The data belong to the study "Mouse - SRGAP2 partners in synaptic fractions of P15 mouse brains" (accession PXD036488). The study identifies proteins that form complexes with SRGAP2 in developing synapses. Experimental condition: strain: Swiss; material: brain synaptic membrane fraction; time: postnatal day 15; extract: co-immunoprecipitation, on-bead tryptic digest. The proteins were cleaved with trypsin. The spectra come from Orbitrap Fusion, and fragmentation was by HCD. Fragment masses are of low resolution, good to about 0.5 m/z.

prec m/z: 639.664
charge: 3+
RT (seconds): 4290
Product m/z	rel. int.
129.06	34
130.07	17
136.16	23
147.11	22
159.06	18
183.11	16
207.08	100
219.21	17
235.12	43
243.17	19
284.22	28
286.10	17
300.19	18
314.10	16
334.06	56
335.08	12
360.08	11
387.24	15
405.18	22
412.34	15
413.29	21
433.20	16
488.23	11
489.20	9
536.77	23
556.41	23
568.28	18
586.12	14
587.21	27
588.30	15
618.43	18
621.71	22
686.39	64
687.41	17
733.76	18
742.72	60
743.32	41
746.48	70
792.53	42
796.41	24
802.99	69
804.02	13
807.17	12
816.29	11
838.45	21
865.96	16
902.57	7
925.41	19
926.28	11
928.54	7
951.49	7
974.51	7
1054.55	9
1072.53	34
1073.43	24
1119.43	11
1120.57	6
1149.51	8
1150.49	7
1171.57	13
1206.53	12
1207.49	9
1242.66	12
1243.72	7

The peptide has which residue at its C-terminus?
K, that is, lysine.

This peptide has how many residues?
The peptide is 17 residues long.

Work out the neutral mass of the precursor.
1915.970 Da, where the mass equals 3 times (m/z − 1.00728).

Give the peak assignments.
ion	m/z
y1 +K	147.11
y2 +H	284.22
y3 +K	412.34
y3++	207.08
y5 +GV	568.28
y7 +DL	796.41
y8 +E	925.41
y9 +F	1072.53
y9++	536.77
y10 +V	1171.57
y11 +A	1242.66
y11++	621.71
y12++ +E	686.39
y13++ +I	742.72
y14++ +V	792.53
y15++ +M[Oxidation]	865.96
b3 +ADM[Oxidation]	334.06
b4 +V	433.20
b7 +IEA	746.48
y1-H2O	129.06
y9-H2O	1054.55
b9-H2O	974.51
a2	159.06
a4	405.18
y8 isotope	926.28
y9 isotope	1073.43
y11 isotope	1243.72

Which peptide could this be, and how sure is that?
1) ADM[Oxidation]VIEAVFEDLGVKHK: confident, 99%

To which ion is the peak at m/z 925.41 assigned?
The peak at m/z 925.41 belongs to y8, i.e. the last 8 residues (EDLGVKHK), charge 1+.